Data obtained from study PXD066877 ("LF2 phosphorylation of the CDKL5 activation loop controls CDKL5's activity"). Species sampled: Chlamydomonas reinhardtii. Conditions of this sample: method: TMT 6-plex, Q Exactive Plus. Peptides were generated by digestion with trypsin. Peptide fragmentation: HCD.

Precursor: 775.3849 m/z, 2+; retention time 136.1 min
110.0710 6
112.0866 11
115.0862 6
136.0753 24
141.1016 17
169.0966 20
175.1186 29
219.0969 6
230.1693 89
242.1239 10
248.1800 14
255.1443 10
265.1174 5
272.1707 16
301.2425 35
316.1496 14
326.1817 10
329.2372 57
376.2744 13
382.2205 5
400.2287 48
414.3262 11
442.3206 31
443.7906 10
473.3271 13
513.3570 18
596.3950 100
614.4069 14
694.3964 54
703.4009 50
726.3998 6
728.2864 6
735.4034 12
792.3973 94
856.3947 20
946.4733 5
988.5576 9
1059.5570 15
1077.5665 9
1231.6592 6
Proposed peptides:
* (tmt)-VIAT(ph)PPM(ox)DQPR (high, 99%)
Formula: C61[13C]4H110N16[15N]O22PS
Calculated monoisotopic mass: 1548.7574 Da
Share of listed intensity explained: 63%
Backbone bonds with an ion: 7 of 10
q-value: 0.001
From protein: PAS domain-containing protein (CHLRE_10g429750v5, A0A2K3D9S2)
Protein positions: 1473-1483
Protein's organism: Chlamydomonas reinhardtii
Fragment matches: 112.0866 [Imm-R-NH3], 175.1186 [y1], 230.1693 [whole tag], 255.1443 [y2-NH3], 272.1707 [y2], 301.2425 [a1], 329.2372 [b1], 382.2205 [y3-H2O], 400.2287 [y3], 414.3262 [a2], 442.3206 [b2], 513.3570 [b3], 596.3950 [b4-H3PO4], 726.3998 [p-H3PO4++], 792.3973 [y7-CH4SO], 856.3947 [y7]